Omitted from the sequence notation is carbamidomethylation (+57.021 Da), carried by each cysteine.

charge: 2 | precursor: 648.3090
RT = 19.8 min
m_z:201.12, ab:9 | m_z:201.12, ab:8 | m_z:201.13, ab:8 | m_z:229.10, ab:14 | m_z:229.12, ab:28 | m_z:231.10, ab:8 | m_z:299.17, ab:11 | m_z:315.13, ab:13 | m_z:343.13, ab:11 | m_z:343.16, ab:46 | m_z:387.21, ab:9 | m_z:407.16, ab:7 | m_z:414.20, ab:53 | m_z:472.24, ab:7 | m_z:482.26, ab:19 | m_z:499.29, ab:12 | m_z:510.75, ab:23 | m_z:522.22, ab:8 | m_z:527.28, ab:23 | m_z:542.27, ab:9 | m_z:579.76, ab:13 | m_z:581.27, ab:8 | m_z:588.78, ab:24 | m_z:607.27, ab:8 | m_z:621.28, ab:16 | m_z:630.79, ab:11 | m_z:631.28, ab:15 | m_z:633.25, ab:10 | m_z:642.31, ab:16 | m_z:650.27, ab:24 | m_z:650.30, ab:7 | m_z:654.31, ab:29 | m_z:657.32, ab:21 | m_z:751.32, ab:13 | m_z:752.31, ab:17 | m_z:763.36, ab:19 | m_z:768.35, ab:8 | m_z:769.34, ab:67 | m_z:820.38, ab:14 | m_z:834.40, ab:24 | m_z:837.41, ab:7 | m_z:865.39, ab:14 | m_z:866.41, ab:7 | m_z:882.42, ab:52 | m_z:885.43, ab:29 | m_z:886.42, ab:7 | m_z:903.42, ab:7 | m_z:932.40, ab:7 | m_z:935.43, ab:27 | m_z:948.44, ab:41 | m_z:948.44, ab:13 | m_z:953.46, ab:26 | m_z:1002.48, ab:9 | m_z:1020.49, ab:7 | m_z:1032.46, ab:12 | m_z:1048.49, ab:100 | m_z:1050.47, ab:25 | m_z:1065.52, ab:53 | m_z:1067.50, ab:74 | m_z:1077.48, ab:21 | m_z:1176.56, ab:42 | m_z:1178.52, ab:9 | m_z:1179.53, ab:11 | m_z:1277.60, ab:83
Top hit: VENALDKDYQT
Assignment confidence: 99%
Close rivals: nothing close
Elemental formula: C55H86N14O22; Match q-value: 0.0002; Precursor neutral mass: 1294.603 Da; Specificity: one end was not made by the enzyme
Annotation: 201.12 -> a2, 229.12 -> b2, 231.10 -> y2-NH3, 299.17 -> internal-NAL, 315.13 -> internal-ENA, 343.16 -> b3, 407.16 -> internal-DYQ, 414.20 -> b4, 472.24 -> internal-LDKD, 499.29 -> a5, 522.22 -> internal-DKDY, 527.28 -> b5, 588.78 -> b10^2+, 642.31 -> b6, 654.31 -> y5, 751.32 -> y6-H2O, 752.31 -> y6-NH3, 769.34 -> y6, 865.39 -> y7-NH3, 882.42 -> y7, 885.43 -> b8, 953.46 -> y8, 1048.49 -> b9, 1050.47 -> y9-NH3, 1067.50 -> y9, 1176.56 -> b10

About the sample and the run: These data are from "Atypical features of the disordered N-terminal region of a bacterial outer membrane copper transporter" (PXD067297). The material is from Caulobacter vibrioides NA1000. Sample details: strain: NA1000; medium: PYE. For digestion, trypsin was used. MS/MS acquired on timsTOF Pro.